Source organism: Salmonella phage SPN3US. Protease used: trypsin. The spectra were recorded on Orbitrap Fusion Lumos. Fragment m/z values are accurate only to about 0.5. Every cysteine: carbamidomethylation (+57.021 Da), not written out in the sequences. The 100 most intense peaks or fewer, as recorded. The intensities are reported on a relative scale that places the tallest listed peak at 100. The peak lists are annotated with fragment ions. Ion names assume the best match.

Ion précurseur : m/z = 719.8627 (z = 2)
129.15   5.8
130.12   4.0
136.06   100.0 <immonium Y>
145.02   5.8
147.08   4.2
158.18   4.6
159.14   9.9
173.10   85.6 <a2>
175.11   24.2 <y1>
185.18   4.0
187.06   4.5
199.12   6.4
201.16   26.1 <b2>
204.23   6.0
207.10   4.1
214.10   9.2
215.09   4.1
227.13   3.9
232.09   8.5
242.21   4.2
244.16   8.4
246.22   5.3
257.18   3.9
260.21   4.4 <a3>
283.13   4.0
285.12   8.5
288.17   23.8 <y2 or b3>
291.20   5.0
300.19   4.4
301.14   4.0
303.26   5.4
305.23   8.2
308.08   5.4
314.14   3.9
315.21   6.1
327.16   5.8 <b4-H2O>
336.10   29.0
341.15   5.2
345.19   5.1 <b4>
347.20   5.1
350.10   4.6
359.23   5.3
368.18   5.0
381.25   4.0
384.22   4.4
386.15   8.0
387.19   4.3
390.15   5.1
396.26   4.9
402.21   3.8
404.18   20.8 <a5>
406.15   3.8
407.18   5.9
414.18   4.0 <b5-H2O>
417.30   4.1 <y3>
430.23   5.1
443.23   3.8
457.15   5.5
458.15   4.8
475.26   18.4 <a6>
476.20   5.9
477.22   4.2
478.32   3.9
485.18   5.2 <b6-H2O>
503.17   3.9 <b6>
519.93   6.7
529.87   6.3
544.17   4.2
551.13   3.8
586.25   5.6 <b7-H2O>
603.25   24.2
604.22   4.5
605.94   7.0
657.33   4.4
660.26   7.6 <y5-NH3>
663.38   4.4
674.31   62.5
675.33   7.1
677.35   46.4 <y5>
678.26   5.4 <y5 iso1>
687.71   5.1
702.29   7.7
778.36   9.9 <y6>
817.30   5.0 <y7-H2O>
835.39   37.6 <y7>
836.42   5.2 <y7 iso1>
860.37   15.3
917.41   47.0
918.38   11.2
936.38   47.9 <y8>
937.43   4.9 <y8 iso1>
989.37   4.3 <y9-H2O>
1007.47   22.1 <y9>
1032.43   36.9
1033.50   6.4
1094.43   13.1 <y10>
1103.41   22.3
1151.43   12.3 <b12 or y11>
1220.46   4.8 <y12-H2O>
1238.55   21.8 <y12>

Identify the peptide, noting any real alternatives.
SISGSATGTPYELR
Probability: 0.99
Runners-up: n/a

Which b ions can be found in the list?
b2, b4 and b6.